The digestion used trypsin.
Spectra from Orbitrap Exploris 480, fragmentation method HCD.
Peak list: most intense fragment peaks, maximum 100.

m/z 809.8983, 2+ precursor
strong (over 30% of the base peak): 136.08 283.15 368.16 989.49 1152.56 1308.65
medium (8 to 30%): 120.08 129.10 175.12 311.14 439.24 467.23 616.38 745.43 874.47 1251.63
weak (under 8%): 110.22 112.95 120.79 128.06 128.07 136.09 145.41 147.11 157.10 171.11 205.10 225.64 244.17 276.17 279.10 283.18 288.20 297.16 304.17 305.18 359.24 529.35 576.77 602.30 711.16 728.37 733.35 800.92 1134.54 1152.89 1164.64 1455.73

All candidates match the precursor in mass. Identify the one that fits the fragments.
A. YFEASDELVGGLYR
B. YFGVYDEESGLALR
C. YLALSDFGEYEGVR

Choose B, YFGVYDEESGLALR. Looking at matched b and y ions, we get 5 for A, 17 for B and 3 for C.

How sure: almost certain, 99%
Ion assignments: y1 (175.12); y2 (288.20); y3 (359.24); y5 (529.35); y6 (616.38); y7 (745.43); y8 (874.47); y9 (989.49); y10 (1152.56); y10^2 (576.77); y11 (1251.63); y12 (1308.65); y13 (1455.73); y13^2 (728.37); b2 (311.14); b3 (368.16); b4 (467.23); y10-H2O (1134.54); a2 (283.15); a4 (439.24); GV-CO internal (129.10); GV internal (157.10); GL internal (171.11); FG internal (205.10); YD internal (279.10); FGV internal (304.17); immonium F (120.08); immonium Y (136.08)